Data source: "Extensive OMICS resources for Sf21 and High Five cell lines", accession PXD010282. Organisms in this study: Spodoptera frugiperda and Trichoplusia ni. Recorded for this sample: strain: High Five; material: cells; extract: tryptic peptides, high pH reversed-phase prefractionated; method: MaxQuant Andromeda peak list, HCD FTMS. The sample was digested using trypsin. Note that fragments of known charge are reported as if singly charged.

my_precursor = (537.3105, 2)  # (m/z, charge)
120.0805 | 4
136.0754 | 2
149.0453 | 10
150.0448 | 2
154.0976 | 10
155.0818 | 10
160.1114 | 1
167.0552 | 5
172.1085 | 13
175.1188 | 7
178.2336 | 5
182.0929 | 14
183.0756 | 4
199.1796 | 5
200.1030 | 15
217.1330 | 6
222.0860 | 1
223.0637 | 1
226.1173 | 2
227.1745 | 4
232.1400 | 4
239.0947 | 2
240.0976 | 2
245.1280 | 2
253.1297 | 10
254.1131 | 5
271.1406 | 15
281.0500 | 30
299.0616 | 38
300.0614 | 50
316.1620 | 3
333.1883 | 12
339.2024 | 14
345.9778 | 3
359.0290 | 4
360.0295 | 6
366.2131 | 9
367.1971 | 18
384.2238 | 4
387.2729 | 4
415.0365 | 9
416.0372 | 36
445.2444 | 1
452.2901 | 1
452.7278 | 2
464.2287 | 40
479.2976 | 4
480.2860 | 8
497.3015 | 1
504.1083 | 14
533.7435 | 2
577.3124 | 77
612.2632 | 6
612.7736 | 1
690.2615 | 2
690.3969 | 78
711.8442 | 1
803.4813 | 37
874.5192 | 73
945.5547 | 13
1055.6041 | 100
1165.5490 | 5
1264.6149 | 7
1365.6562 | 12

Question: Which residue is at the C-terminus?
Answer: Arginine (R)

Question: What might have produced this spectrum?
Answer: QAALLLMTGR
Conf.: near certain

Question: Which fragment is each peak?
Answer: 172.1085 = a2; 175.1188 = y1; 182.0929 = b2-H2O; 183.0756 = b2-NH3; 199.1796 = internal LL-CO; 200.1030 = b2; 227.1745 = internal LL; 232.1400 = y2; 253.1297 = b3-H2O; 254.1131 = b3-NH3; 271.1406 = b3; 316.1620 = y3-NH3; 333.1883 = y3; 366.2131 = b4-H2O; 367.1971 = b4-NH3; 384.2238 = b4; 464.2287 = y4; 479.2976 = b5-H2O; 480.2860 = b5-NH3; 577.3124 = y5; 690.3969 = y6; 803.4813 = y7; 874.5192 = y8; 945.5547 = y9

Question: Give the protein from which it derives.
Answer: Serine/arginine repetitive matrix protein 2-like (LOC113508830, A0A7E5X5N9, Trichoplusia ni), residues 299 to 308.

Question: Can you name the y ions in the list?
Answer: y1, y2, y3, y4, y5, y6, y7, y8 and y9.